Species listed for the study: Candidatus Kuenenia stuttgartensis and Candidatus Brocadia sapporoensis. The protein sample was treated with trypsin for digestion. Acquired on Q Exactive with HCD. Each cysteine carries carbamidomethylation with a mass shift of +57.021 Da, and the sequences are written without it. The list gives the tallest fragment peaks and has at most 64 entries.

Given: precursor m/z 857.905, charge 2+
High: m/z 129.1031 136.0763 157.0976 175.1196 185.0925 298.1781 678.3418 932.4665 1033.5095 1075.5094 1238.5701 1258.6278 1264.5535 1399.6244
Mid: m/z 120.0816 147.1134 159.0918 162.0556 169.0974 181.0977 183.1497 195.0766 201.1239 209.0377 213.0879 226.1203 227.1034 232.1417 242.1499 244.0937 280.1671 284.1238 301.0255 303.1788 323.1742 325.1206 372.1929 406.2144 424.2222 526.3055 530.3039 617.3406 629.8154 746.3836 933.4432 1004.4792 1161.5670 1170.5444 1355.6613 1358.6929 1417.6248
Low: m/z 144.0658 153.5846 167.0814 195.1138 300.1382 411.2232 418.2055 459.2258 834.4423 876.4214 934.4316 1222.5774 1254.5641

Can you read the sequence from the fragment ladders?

The precursor ion at m/z 857.905 carries charge 2+, so its neutral mass is 1713.795 Da.

Reading from the C-terminal end, the y series starts at water plus a proton (19.018):
y1 175.1196: +156.1018 = R
y2 232.1417: +57.0221 = G
y3 303.1788: +71.0371 = A
y5 530.3039: +227.1251 = a mass that would fit A + R, or L/I + N, or Q + V
y6 617.3406: +87.0367 = S
y7 746.3836: +129.0430 = E
y8 932.4665: +186.0829 = W
y9 1033.5095: +101.0430 = T
y10 1161.5670: +128.0575 = Q
y11 1258.6278: +97.0608 = P
Last y ion to whole peptide (MH+): 456.17 = a gap of unknown composition

What the steps support is [gap 456.17]PQTWES[gap 227.1251]AGR; they leave the rest open.

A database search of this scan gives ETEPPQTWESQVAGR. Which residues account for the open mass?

456.17 Da is ETEP, whose residues add up to 456.186.
227.1251 Da is QV, whose residues add up to 227.127.
Total: 1713.796 Da calculated, 1713.795 Da from the precursor.

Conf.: high, 99%
Peak assignments:
* 678.3418 = y12++
* 1258.6278 = y11
* 175.1196 = y1
* 1033.5095 = y9
* 932.4665 = y8
* 232.1417 = y2
* 617.3406 = y6
* 746.3836 = y7
* 629.8154 = y11++
* 213.0879 = b2-H2O
* 303.1788 = y3
* 323.1742 = int PPQ
* 159.0918 = immonium W
* 530.3039 = y5
* 424.2222 = int PPQT
* 1161.5670 = y10